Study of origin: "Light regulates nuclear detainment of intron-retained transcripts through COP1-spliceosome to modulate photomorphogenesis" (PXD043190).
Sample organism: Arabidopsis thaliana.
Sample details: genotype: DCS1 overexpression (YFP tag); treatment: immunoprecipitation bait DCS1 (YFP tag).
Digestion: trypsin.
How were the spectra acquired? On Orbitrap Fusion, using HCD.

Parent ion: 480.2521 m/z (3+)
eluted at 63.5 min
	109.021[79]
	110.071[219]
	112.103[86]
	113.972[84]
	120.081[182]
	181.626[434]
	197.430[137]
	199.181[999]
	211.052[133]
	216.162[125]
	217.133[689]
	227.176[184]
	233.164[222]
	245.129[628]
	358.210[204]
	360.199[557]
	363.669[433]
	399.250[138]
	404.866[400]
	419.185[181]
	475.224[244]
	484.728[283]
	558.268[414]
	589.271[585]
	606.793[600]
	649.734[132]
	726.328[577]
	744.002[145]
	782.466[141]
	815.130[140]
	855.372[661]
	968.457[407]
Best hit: LIPFIEHNDANR, probability 99%
Modifications: none
Elemental formula: C64H99N19O19
Monoisotopic mass: 1437.7365 Da
Explained intensity: 79%
Bond coverage: 8 of 11
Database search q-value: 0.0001
Cleavage: one end was not made by the enzyme
Residues whose order the peaks leave open: A10-R12
Annotated peaks:
	109.021[79] "?"
	110.071[219] "imm. H"
	112.103[86] "?"
	113.972[84] "?"
	120.081[182] "imm. F"
	181.626[434] "?"
	197.430[137] "?"
	199.181[999] "a2"
	211.052[133] "?"
	216.162[125] "?"
	217.133[689] "internal-PF-CO"
	227.176[184] "b2"
	233.164[222] "?"
	245.129[628] "internal-PF"
	358.210[204] "?"
	360.199[557] "y3"
	363.669[433] "y6++"
	399.250[138] "?"
	404.866[400] "y10+++"
	419.185[181] "y7-H2O++"
	475.224[244] "y4"
	484.728[283] "y8++"
	558.268[414] "y9++"
	589.271[585] "y5"
	606.793[600] "y10++"
	649.734[132] "?"
	726.328[577] "y6"
	744.002[145] "?"
	782.466[141] "?"
	815.130[140] "?"
	855.372[661] "y7"
	968.457[407] "y8"